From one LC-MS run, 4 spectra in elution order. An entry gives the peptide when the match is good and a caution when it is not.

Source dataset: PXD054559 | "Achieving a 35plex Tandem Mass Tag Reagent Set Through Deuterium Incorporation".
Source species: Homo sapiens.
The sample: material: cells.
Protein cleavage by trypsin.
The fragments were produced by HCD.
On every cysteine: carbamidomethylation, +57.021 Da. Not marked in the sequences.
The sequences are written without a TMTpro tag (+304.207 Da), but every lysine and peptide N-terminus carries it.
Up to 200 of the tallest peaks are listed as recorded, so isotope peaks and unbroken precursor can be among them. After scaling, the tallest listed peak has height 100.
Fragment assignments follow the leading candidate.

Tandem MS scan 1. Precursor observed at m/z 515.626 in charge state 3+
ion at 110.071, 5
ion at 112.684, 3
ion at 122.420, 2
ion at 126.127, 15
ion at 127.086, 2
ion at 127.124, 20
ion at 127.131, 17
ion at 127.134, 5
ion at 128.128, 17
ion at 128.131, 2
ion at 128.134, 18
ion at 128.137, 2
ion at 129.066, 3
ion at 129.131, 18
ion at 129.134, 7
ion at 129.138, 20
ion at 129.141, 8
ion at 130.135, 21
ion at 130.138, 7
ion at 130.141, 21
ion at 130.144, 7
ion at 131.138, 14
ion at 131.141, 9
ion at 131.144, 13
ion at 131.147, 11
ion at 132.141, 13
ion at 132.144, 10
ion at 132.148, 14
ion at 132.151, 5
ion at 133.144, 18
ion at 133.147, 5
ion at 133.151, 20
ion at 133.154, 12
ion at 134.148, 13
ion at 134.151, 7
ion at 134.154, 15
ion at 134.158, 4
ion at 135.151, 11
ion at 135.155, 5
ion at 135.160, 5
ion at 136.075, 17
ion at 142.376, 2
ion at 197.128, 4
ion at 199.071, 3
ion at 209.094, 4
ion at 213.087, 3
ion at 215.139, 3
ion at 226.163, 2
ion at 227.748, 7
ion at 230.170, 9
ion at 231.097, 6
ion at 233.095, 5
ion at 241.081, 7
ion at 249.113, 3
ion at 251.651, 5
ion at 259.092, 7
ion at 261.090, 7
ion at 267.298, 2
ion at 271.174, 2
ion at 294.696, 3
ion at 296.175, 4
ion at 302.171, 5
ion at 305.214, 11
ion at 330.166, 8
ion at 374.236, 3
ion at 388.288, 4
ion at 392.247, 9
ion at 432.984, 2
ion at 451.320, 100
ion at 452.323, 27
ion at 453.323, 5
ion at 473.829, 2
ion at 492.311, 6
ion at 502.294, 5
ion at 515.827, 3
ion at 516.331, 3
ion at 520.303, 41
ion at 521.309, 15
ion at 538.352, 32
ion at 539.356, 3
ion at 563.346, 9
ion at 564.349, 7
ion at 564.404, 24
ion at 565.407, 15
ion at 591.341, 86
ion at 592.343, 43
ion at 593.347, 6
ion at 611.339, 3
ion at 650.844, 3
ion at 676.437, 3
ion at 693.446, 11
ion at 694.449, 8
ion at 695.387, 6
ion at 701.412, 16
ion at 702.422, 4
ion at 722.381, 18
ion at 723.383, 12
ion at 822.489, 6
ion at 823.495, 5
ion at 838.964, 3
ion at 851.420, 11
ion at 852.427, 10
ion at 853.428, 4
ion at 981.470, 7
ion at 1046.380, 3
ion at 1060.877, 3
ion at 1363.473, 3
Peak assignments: 451.32 is y1, 226.16 is y1 2+, 564.40 is y2, 693.45 is y3, 822.49 is y4, 392.25 is b1, 520.30 is b2, 591.34 is b3, 722.38 is b4, 851.42 is b5, 502.29 is b2-H2O, 492.31 is a2, 563.35 is a3, 231.10 is internal EE-CO, 233.10 is internal ME-CO, 241.08 is internal EE-H2O, 259.09 is internal EE, 261.09 is internal ME, 305.21 is intact tag, 126.13 is tag reporter, 127.12 is tag reporter, 127.13 is tag reporter, 127.13 is tag reporter, 128.13 is tag reporter, 128.13 is tag reporter, 128.13 is tag reporter, 128.14 is tag reporter, 129.13 is tag reporter, 129.13 is tag reporter, 129.14 is tag reporter, 129.14 is tag reporter, 130.14 is tag reporter, 130.14 is tag reporter, 130.14 is tag reporter, 130.14 is tag reporter, 131.14 is tag reporter, 131.14 is tag reporter, 131.14 is tag reporter, 131.15 is tag reporter, 132.14 is tag reporter, 132.14 is tag reporter, 132.15 is tag reporter, 132.15 is tag reporter, 133.14 is tag reporter, 133.15 is tag reporter, 133.15 is tag reporter, 133.15 is tag reporter, 134.15 is tag reporter, 134.15 is tag reporter, 134.15 is tag reporter, 134.16 is tag reporter, 135.15 is tag reporter, 135.16 is tag reporter, 135.16 is tag reporter, 452.32 is y1 M+1, 453.32 is y1 M+2, 521.31 is b2 M+1, 564.35 is a3 M+1, 565.41 is y2 M+1, 592.34 is b3 M+1, 593.35 is b3 M+2, 694.45 is y3 M+1, 723.38 is b4 M+1, 823.50 is y4 M+1, 852.43 is b5 M+1, 853.43 is b5 M+2
Sequence: SQAMEELK selected as M+1
Est. probability: 99%
Alternatives: none close
Molecular formula: C54[13C]14H116N12[15N]4O21S
Matched intensity: 82%
Backbone bonds with an ion: 7 of 7
Protein's organism: Homo sapiens
Measured neutral mass: 1543.856 Da (M+1 peak)

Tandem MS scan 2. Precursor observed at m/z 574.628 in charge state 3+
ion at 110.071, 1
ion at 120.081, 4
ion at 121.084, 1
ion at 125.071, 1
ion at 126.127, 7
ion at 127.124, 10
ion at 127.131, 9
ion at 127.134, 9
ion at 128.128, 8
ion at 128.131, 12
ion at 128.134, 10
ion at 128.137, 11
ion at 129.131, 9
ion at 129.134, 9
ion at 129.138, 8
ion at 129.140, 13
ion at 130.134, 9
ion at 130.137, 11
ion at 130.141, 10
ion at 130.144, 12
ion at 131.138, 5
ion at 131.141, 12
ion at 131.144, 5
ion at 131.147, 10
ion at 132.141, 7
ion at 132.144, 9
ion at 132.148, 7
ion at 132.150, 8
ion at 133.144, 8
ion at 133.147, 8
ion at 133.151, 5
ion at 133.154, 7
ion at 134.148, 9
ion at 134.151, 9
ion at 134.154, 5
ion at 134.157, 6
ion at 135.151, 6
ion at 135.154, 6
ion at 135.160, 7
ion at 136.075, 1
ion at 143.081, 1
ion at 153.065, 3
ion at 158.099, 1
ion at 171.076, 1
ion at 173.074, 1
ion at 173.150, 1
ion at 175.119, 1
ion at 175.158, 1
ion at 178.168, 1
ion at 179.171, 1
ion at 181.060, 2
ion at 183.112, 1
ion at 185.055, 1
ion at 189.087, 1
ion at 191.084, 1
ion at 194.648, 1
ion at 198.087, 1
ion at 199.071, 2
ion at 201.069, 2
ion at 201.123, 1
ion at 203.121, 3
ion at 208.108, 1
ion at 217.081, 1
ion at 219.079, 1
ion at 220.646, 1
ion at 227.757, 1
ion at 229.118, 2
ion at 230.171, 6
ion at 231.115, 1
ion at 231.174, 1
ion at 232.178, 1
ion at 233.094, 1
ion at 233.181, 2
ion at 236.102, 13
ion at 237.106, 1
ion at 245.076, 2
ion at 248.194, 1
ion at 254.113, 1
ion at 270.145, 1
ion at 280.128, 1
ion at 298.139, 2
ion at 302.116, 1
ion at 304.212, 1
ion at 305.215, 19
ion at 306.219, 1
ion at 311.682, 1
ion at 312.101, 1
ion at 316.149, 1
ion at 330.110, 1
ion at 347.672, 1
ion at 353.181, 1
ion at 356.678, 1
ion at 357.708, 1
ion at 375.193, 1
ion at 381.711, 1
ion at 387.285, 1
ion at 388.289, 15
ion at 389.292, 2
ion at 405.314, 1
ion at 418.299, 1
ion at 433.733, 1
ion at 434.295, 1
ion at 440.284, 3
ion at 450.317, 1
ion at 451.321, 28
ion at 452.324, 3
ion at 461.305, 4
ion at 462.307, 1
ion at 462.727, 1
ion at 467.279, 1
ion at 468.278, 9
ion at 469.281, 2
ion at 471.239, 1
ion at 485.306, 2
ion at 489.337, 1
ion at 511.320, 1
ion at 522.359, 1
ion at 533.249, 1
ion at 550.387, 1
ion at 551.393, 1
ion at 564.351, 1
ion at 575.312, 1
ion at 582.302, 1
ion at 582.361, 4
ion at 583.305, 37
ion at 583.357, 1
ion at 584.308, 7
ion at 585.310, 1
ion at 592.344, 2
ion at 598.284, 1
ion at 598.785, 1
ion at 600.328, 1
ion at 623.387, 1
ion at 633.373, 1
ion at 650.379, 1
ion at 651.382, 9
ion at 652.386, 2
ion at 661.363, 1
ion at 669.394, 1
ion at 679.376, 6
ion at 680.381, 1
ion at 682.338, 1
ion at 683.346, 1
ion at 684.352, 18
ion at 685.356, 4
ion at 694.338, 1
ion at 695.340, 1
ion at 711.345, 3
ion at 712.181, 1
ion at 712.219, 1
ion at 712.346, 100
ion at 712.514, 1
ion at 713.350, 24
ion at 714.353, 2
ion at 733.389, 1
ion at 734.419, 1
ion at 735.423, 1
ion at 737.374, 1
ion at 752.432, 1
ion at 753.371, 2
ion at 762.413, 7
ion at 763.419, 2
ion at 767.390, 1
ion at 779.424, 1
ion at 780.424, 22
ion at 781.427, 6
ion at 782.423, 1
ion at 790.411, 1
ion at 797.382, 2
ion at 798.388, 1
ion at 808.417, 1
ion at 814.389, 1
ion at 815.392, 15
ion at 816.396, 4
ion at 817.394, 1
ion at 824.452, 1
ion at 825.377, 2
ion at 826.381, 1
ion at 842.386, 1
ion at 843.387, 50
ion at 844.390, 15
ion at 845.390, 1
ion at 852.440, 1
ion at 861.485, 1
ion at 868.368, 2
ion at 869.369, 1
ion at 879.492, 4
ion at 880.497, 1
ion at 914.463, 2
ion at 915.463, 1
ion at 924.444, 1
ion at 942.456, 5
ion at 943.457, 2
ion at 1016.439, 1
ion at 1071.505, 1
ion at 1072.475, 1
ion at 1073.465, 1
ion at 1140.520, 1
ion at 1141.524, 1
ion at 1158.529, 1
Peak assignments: 451.32 is y1, 582.36 is y2, 651.38 is y3, 780.42 is y4, 879.49 is y5, 468.28 is b1, 583.31 is b2, 712.35 is b3, 843.39 is b4, 942.46 is b5, 1071.51 is b6, 1140.52 is b7, 434.30 is y1-NH3, 564.35 is y2-H2O, 633.37 is y3-H2O, 762.41 is y4-H2O, 381.71 is y4-H2O 2+, 861.49 is y5-H2O, 694.34 is b3-H2O, 825.38 is b4-H2O, 924.44 is b5-H2O, 440.28 is a1, 684.35 is a3, 815.39 is a4, 914.46 is a5, 171.08 is internal ES[Dehydrated]-CO, 173.07 is internal S[Dehydrated]M-CO, 181.06 is internal ES[Dehydrated]-H2O, 199.07 is internal ES[Dehydrated], 201.07 is internal S[Dehydrated]M, 201.12 is internal VE-CO, 203.12 is internal MV-CO, 217.08 is internal DE-CO, 229.12 is internal VE, 231.12 is internal MV, 245.08 is internal DE, 280.13 is internal VES[Dehydrated]-H2O, 298.14 is internal VES[Dehydrated], 312.10 is internal ES[Dehydrated]M-H2O, 330.11 is internal ES[Dehydrated]M, 136.08 is imm Y, 305.22 is intact tag, 126.13 is tag reporter, 127.12 is tag reporter, 127.13 is tag reporter, 127.13 is tag reporter, 128.13 is tag reporter, 128.13 is tag reporter, 128.13 is tag reporter, 128.14 is tag reporter, 129.13 is tag reporter, 129.13 is tag reporter, 129.14 is tag reporter, 129.14 is tag reporter, 130.13 is tag reporter, 130.14 is tag reporter, 130.14 is tag reporter, 130.14 is tag reporter, 131.14 is tag reporter, 131.14 is tag reporter, 131.14 is tag reporter, 131.15 is tag reporter, 132.14 is tag reporter, 132.14 is tag reporter, 132.15 is tag reporter, 132.15 is tag reporter, 133.14 is tag reporter, 133.15 is tag reporter, 133.15 is tag reporter, 133.15 is tag reporter, 134.15 is tag reporter, 134.15 is tag reporter, 134.15 is tag reporter, 134.16 is tag reporter, 135.15 is tag reporter, 135.15 is tag reporter, 135.16 is tag reporter, 306.22 is intact tag M+1, 452.32 is y1 M+1, 469.28 is b1 M+1, 584.31 is b2 M+1, 585.31 is b2 M+2, 652.39 is y3 M+1, 685.36 is a3 M+1, 695.34 is b3-H2O M+1, 713.35 is b3 M+1, 714.35 is b3 M+2, 763.42 is y4-H2O M+1, 781.43 is y4 M+1, 782.42 is y4 M+2, 816.40 is a4 M+1, 817.39 is a4 M+2, 826.38 is b4-H2O M+1, 844.39 is b4 M+1, 845.39 is b4 M+2, 880.50 is y5 M+1, 915.46 is a5 M+1, 943.46 is b5 M+1, 1141.52 is b7 M+1
Sequence: YDEMVES[Dehydrated]MK
Est. probability: 85%
Alternatives: YDEMVE[Dehydrated]SMK, probability 5%
Molecular formula: C63[13C]14H122N12[15N]4O23S2
Matched intensity: 86%
Backbone bonds with an ion: 8 of 8
Protein's organism: Homo sapiens
Measured neutral mass: 1720.862 Da

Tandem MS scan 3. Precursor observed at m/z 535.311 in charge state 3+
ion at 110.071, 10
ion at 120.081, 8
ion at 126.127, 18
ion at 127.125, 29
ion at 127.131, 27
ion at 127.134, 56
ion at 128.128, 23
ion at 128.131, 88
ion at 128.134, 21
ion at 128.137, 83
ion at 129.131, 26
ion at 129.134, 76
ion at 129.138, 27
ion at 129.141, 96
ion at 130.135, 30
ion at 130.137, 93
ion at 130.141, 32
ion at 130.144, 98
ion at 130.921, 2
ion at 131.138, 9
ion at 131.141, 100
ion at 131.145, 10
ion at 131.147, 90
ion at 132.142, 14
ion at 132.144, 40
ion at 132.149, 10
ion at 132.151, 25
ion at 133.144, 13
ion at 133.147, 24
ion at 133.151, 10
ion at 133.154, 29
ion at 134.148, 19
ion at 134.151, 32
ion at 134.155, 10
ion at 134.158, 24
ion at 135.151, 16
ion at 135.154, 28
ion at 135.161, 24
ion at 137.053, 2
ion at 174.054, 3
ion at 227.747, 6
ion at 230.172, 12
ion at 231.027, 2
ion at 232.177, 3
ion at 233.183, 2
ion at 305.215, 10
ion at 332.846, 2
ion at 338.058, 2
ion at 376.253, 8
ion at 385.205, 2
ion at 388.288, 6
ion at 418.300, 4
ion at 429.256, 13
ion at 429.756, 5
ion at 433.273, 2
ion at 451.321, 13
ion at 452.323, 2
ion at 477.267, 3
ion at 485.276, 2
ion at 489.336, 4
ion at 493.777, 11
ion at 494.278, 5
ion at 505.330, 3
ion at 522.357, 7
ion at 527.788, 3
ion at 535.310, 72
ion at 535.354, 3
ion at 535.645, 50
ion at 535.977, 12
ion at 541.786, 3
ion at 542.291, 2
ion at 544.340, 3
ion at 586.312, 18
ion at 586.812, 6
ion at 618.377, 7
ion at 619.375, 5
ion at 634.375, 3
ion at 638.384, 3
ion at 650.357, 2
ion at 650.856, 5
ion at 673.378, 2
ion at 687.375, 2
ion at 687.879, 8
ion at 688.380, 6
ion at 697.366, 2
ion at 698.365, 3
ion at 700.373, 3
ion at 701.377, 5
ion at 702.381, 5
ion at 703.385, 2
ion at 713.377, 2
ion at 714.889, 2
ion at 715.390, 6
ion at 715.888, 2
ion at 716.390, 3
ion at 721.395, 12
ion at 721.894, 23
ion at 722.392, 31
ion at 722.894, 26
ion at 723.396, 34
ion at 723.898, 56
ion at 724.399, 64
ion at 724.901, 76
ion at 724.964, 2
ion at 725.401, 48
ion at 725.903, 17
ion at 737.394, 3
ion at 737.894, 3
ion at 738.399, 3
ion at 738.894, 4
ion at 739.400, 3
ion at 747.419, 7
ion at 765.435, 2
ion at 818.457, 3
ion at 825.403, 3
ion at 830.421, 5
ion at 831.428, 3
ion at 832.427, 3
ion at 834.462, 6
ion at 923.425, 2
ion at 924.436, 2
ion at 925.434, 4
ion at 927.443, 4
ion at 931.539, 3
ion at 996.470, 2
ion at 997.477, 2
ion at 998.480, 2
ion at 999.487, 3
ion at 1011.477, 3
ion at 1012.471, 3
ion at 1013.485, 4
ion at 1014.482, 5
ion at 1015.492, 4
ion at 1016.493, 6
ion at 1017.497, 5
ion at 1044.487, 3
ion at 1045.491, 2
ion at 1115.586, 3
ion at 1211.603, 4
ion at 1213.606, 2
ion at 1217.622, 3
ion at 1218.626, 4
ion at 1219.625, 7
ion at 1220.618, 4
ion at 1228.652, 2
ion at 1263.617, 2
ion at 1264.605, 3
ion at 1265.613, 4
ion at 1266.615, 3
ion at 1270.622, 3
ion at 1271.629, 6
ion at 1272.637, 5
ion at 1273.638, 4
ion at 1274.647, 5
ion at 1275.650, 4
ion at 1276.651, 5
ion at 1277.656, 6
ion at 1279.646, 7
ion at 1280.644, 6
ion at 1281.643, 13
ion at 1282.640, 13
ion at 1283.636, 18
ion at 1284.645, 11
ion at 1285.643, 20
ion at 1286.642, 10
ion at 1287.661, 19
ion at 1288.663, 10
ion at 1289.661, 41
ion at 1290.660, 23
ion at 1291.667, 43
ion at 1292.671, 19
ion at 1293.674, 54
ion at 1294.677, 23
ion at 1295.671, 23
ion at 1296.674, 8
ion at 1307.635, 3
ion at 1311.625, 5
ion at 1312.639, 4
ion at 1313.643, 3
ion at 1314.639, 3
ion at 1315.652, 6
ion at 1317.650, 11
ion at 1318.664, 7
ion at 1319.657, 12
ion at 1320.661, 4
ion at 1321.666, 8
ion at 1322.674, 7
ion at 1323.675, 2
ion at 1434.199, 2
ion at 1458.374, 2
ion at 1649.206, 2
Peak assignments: 451.32 is y1, 522.36 is y2, 673.38 is y3, 429.26 is y5 2+, 493.78 is y6 2+, 1115.59 is y7, 376.25 is b1, 489.34 is b2, 618.38 is b3, 747.42 is b4, 818.46 is b5, 931.54 is b6, 505.33 is y2-NH3, 535.31 is parent 3+, 305.22 is intact tag, 126.13 is tag reporter, 127.13 is tag reporter, 127.13 is tag reporter, 127.13 is tag reporter, 128.13 is tag reporter, 128.13 is tag reporter, 128.13 is tag reporter, 128.14 is tag reporter, 129.13 is tag reporter, 129.13 is tag reporter, 129.14 is tag reporter, 129.14 is tag reporter, 130.14 is tag reporter, 130.14 is tag reporter, 130.14 is tag reporter, 130.14 is tag reporter, 131.14 is tag reporter, 131.14 is tag reporter, 131.15 is tag reporter, 131.15 is tag reporter, 132.14 is tag reporter, 132.14 is tag reporter, 132.15 is tag reporter, 132.15 is tag reporter, 133.14 is tag reporter, 133.15 is tag reporter, 133.15 is tag reporter, 133.15 is tag reporter, 134.15 is tag reporter, 134.15 is tag reporter, 134.16 is tag reporter, 134.16 is tag reporter, 135.15 is tag reporter, 135.15 is tag reporter, 135.16 is tag reporter, 429.76 is y5 2+ M+1, 452.32 is y1 M+1, 494.28 is y6 2+ M+1, 535.65 is parent 3+ M+1, 535.98 is parent 3+ M+2, 619.38 is b3 M+1
Sequence: ALEEALEAK, carrying a sodium ion in place of a proton (+21.982 Da) at an undetermined site
Est. probability: 40%
Alternatives: none close
Measured neutral mass: 1602.911 Da

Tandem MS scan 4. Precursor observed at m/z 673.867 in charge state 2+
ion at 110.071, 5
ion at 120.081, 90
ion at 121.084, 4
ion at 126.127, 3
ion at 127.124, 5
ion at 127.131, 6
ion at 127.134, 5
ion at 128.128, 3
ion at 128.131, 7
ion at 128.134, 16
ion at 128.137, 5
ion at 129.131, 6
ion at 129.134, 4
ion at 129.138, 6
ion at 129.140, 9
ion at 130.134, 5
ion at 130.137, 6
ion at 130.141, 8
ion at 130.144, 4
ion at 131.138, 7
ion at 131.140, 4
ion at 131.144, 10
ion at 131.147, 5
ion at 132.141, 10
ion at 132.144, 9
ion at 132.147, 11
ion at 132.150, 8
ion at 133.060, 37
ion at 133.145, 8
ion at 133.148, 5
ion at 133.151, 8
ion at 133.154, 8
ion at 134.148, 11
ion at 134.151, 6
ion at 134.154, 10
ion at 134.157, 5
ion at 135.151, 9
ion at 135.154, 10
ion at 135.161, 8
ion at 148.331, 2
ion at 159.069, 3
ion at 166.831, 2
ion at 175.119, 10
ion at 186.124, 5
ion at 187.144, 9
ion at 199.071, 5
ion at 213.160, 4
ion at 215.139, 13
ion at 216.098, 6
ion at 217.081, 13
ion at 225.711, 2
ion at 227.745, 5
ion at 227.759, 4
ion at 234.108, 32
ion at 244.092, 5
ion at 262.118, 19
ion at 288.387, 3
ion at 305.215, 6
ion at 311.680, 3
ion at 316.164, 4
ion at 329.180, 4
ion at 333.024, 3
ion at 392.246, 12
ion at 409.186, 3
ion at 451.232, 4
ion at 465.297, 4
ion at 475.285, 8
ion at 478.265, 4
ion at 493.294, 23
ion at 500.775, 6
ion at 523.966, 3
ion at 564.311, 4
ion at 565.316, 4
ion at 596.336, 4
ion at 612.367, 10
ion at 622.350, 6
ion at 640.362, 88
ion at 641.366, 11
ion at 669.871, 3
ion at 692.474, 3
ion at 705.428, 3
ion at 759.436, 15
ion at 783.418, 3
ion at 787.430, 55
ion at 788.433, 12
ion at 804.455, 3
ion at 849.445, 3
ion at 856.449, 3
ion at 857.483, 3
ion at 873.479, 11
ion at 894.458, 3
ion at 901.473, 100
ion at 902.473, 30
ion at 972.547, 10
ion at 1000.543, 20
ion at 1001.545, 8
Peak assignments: 234.11 is y2, 392.25 is b1, 493.29 is b2, 640.36 is b3, 787.43 is b4, 901.47 is b5, 1000.54 is b6, 216.10 is y2-H2O, 217.08 is y2-NH3, 329.18 is y3-H2O, 475.29 is b2-H2O, 622.35 is b3-H2O, 465.30 is a2, 612.37 is a3, 759.44 is a4, 873.48 is a5, 972.55 is a6, 187.14 is internal LT-CO, 213.16 is internal VL, 215.14 is internal LT, 262.12 is internal FN, 409.19 is internal FFN, 120.08 is imm F, 305.22 is intact tag, 126.13 is tag reporter, 127.12 is tag reporter, 127.13 is tag reporter, 127.13 is tag reporter, 128.13 is tag reporter, 128.13 is tag reporter, 128.13 is tag reporter, 128.14 is tag reporter, 129.13 is tag reporter, 129.13 is tag reporter, 129.14 is tag reporter, 129.14 is tag reporter, 130.13 is tag reporter, 130.14 is tag reporter, 130.14 is tag reporter, 130.14 is tag reporter, 131.14 is tag reporter, 131.14 is tag reporter, 131.14 is tag reporter, 131.15 is tag reporter, 132.14 is tag reporter, 132.14 is tag reporter, 132.15 is tag reporter, 132.15 is tag reporter, 133.15 is tag reporter, 133.15 is tag reporter, 133.15 is tag reporter, 133.15 is tag reporter, 134.15 is tag reporter, 134.15 is tag reporter, 134.15 is tag reporter, 134.16 is tag reporter, 135.15 is tag reporter, 135.15 is tag reporter, 135.16 is tag reporter, 121.08 is imm F M+1, 641.37 is b3 M+1, 788.43 is b4 M+1, 902.47 is b5 M+1, 1001.55 is b6 M+1
Sequence: STFFNVLTN
Est. probability: 99%
Alternatives: none close
Molecular formula: C56[13C]7H96N12[15N]2O18
Matched intensity: 85%
Backbone bonds with an ion: 7 of 8
Protein's organism: Homo sapiens
Measured neutral mass: 1345.719 Da
Specificity: one end was not made by the enzyme